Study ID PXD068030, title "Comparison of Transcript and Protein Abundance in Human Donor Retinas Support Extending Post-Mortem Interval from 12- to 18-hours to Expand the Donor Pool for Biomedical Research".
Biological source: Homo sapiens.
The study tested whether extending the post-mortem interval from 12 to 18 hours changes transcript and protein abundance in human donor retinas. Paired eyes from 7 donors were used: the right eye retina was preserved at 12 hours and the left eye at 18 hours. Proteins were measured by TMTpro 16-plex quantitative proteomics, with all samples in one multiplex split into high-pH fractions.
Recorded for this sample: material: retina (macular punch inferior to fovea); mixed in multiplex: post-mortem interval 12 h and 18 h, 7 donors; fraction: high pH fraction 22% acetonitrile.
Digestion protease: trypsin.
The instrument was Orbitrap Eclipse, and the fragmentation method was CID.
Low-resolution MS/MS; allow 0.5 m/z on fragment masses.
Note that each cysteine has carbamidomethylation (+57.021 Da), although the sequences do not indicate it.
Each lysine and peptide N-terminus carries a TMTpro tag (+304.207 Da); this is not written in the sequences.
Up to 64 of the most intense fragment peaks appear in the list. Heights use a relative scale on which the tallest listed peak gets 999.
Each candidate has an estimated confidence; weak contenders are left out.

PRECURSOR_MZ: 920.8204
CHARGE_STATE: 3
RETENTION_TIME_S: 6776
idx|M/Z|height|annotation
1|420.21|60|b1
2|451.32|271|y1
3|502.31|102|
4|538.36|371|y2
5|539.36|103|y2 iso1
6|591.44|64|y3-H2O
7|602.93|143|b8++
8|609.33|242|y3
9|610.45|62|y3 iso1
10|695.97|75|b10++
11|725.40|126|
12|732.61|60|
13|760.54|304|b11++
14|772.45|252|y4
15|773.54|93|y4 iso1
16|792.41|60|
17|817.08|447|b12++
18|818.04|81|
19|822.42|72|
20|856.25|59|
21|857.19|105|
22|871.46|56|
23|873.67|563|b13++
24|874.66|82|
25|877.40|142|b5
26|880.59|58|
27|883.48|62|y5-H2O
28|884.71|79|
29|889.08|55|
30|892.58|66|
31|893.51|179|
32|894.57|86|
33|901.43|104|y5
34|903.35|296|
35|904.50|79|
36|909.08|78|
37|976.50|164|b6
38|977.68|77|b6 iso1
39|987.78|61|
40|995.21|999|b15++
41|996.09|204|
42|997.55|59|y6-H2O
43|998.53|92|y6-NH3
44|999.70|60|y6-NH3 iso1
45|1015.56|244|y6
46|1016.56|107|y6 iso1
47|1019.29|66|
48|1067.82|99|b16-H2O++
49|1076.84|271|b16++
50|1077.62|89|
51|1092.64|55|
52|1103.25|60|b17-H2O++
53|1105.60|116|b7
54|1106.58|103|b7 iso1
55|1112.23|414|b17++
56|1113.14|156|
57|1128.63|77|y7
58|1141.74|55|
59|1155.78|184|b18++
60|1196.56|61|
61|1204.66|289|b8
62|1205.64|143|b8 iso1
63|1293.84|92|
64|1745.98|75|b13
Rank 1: N[+0.9840]SEQIVEVGEELINEYASK (90%)
Theoretical neutral mass: 2759.4362 Da; Matched intensity: 73%; Cleavages seen: 14 of 18; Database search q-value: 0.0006; Protein match: ER membrane protein complex subunit 2 (EMC2, Q15006); Location: 29-47; Residues whose order the peaks leave open: S2-I5, G9-E10